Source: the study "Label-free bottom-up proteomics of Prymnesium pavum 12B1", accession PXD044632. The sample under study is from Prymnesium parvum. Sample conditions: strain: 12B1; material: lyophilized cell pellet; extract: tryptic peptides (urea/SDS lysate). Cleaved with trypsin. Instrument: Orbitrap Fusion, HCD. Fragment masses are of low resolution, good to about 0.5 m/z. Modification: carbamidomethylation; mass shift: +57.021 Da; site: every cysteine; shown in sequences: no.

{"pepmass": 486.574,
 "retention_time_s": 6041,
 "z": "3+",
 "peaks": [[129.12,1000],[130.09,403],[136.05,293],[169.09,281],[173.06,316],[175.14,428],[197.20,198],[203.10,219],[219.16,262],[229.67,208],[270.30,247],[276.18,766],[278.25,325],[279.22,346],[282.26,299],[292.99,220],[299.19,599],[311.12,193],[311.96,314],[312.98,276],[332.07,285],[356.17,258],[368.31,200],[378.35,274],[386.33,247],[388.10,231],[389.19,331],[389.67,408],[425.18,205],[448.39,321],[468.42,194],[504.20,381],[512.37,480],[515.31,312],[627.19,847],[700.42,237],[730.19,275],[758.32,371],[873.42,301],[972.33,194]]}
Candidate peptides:
1. FKIPVDMDSFMK 99%
Mods: none | Molecular formula: C67H104N14O18S2 | Theoretical neutral mass: 1456.7094 Da | Bond coverage: 9 of 11 | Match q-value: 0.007 | Neutral mass: 1456.700 Da
Peak labels: 278.25 = y2, 425.18 = y3, 512.37 = y4, 627.19 = y5, 758.32 = y6, 873.42 = y7, 972.33 = y8, 276.18 = b2, 389.19 = b3, 700.42 = b6, 129.12 = y1-H2O, 468.42 = b4-H2O